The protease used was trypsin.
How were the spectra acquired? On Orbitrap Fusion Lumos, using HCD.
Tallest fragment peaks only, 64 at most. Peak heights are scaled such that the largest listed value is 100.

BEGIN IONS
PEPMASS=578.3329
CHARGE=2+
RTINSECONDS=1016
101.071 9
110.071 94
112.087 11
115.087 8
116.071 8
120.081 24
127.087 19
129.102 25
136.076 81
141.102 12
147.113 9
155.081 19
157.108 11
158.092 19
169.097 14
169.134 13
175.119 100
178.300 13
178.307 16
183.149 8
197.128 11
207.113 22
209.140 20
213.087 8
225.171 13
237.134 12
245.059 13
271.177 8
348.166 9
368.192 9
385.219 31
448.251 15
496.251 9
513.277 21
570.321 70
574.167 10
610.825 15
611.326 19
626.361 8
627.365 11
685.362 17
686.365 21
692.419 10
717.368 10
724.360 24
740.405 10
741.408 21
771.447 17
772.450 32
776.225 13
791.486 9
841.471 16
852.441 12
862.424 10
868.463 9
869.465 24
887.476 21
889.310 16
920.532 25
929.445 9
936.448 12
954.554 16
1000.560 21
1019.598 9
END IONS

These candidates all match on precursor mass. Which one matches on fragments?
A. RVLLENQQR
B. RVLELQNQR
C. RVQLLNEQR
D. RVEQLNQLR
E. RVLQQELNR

Candidate D. Series b and y, matched ions: 1 for A, 1 for B, 1 for C, 7 for D and 1 for E.

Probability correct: 99%
Annotation:
mz,ion
101.071,immonium Q
112.087,immonium R-17
157.108,y1-18
158.092,y1-17
175.119,y1
271.177,y2-17
368.192,b3-17
385.219,b3
496.251,b4-17
513.277,b4
626.361,b5
740.405,b6
771.447,y6
868.463,b7